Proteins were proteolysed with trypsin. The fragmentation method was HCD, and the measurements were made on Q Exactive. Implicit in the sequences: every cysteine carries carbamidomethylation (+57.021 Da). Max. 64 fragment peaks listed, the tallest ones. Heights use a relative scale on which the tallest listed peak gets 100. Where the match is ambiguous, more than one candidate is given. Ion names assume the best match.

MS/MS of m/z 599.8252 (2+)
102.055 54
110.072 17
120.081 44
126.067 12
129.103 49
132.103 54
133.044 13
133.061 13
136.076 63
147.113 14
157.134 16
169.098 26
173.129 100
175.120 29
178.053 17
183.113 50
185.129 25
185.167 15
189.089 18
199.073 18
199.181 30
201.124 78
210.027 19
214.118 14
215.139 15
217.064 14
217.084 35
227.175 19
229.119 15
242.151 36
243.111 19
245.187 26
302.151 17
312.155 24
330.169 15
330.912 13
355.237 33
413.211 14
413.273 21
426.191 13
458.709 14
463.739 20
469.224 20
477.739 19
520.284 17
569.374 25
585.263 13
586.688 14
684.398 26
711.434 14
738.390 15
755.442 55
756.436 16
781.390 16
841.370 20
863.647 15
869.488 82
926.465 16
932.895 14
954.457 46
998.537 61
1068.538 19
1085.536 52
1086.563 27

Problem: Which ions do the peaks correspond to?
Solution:
132.103: y1+
245.187: y2+
413.273: y4+
569.374: y5+
684.398: y6+
755.442: y7+
869.488: y8+
998.537: y9+
201.124: b2+
330.169: b3+
954.457: b9+
477.739: b9++
227.175: y2-H2O+
1068.538: y10-NH3+
183.113: b2-H2O+
312.155: b3-H2O+
426.191: b4-H2O+
469.224: b9-NH3++
173.129: a2+
157.134: internal AI-CO
169.098: internal PA
185.129: internal AI
189.089: internal SE-CO
199.073: internal SE-H2O
217.084: internal SE
102.055: immonium E

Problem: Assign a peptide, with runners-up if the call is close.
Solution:
1) LSENADRPAIL: 99%